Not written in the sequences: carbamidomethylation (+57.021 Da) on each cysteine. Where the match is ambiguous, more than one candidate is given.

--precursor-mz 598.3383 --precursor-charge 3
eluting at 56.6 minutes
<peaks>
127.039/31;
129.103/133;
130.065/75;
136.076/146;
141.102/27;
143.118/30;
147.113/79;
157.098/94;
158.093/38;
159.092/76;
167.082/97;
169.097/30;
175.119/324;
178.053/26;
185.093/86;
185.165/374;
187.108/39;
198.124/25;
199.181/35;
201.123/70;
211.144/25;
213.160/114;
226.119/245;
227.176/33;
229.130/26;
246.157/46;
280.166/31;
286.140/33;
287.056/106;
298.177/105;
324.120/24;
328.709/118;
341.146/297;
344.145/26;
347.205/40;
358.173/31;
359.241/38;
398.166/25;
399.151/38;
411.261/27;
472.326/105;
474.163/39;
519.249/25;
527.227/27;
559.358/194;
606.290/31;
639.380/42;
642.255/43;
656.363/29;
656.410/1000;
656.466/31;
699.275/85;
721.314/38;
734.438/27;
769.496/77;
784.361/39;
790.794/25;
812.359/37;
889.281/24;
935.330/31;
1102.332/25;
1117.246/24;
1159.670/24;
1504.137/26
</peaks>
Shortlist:
1) IVPQDWDGIIPSLLAR | 99%
Modified residues: none
Monoisotopic mass: 1791.9883 Da
Bond coverage: 8 of 15
Observed mass: 1791.993 Da
Stretches of unproven order: I1-V2, P3-I9
Ion assignments:
<peaks>
127.039/31 n/a;
129.103/133 n/a;
130.065/75 n/a;
136.076/146 n/a;
141.102/27 n/a;
143.118/30 n/a;
147.113/79 n/a;
157.098/94 internal PS-CO;
158.093/38 y(1)-NH3;
159.092/76 immonium W;
167.082/97 internal PS-H2O;
169.097/30 n/a;
175.119/324 y(1);
178.053/26 n/a;
185.093/86 internal PS;
185.165/374 a(2);
187.108/39 n/a;
198.124/25 internal PQ-CO;
199.181/35 internal II-CO;
201.123/70 internal SL;
211.144/25 internal IP;
213.160/114 b(2);
226.119/245 internal PQ;
227.176/33 internal II;
229.130/26 y(2)-NH3;
246.157/46 y(2);
280.166/31 internal IPS-H2O;
286.140/33 internal DGI;
287.056/106 n/a;
298.177/105 internal IPS;
324.120/24 n/a;
328.709/118 y(6)++;
341.146/297 internal PQD;
344.145/26 n/a;
347.205/40 n/a;
358.173/31 n/a;
359.241/38 y(3);
398.166/25 n/a;
399.151/38 n/a;
411.261/27 internal IIPS;
472.326/105 y(4);
474.163/39 internal DWDG;
519.249/25 n/a;
527.227/27 internal PQDW;
559.358/194 y(5);
606.290/31 n/a;
639.380/42 y(6)-NH3;
642.255/43 internal PQDWD;
656.363/29 n/a;
656.410/1000 y(6);
656.466/31 n/a;
699.275/85 internal PQDWDG;
721.314/38 n/a;
734.438/27 n/a;
769.496/77 y(7);
784.361/39 n/a;
790.794/25 n/a;
812.359/37 n/a;
889.281/24 n/a;
935.330/31 n/a;
1102.332/25 n/a;
1117.246/24 n/a;
1159.670/24 n/a;
1504.137/26 n/a
</peaks>

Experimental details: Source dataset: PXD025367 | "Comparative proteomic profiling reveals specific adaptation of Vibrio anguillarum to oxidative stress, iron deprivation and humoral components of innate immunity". The sample was sourced from Vibrio anguillarum. Digestion protease: trypsin. The peptide ions were fragmented by HCD; the mass spectrometer was Q Exactive.